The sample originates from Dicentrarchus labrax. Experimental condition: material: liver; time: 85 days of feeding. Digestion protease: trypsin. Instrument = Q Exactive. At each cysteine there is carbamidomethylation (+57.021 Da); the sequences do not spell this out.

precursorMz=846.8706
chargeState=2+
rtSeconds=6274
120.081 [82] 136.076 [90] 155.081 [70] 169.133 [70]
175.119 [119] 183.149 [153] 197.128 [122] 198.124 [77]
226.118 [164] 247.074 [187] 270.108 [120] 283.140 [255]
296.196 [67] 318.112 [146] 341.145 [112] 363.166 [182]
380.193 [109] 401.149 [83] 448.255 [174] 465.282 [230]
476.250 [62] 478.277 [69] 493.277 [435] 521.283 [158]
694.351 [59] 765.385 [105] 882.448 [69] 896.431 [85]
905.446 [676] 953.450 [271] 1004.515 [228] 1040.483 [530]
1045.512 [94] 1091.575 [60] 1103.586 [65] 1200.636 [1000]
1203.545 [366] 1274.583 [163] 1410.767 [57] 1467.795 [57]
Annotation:
mz,ion
175.119,y1
478.277,y4
694.351,y6
765.385,y7
896.431,y8
953.450,y9
1040.483,y10
1203.545,y11
1274.583,y12
247.074,b2
318.112,b3
401.149,b4-H2O
120.081,F immonium
136.076,Y immonium
Top hit: MDATAYSGMASEFGVR
Estimated confidence: very strong, 99%
Close rivals: none in contention
Chemical formula: C71H109N19O25S2; Mass error: -1.0 ppm; Share of listed intensity explained: 33%; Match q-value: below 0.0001; Measured neutral mass: 1691.727 Da; Residues whose order the peaks leave open: M1-D2, S11-E12, F13-V15